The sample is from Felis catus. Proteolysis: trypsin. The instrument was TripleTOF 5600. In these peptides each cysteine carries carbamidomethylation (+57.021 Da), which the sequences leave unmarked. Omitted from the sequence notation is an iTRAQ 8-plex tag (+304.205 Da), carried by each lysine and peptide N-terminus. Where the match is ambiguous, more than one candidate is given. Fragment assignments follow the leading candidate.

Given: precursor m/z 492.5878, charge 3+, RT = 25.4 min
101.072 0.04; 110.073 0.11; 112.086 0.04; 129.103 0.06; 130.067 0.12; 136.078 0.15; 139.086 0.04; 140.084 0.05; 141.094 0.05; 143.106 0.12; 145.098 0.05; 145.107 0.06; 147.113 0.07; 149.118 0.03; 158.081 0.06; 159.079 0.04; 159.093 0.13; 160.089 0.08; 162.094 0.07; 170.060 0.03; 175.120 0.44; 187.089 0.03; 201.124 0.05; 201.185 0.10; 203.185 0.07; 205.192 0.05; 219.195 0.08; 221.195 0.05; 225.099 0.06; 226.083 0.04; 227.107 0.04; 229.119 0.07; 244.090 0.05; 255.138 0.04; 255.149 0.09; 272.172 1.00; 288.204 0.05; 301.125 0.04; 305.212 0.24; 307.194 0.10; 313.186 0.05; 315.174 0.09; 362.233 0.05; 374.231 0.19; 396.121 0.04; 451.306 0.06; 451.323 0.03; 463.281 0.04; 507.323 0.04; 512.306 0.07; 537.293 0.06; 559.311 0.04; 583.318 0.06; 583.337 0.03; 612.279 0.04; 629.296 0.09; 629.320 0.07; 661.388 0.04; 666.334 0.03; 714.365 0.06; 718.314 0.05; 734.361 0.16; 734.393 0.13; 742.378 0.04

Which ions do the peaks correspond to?
y1 +R at 175.120, y2 +P at 272.172, y5 +QND at 629.296, y6 +I at 742.378, y2-17 at 255.149, y5-17 at 612.279, Q immonium at 101.072, R-17 immonium at 112.086, W immonium at 159.093, intact tag at 305.212

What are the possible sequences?
WQDIQNDPR
Confidence: probable, 95%

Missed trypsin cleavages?
No missed cleavages.

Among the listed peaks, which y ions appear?
y1, y2, y5 and y6.

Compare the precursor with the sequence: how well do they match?
By calculation the m/z is 492.5897, which means an error of -3.8 ppm.

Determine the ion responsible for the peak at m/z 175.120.
The signal at m/z 175.120 is annotated y1: the last residue (R), charge 1+.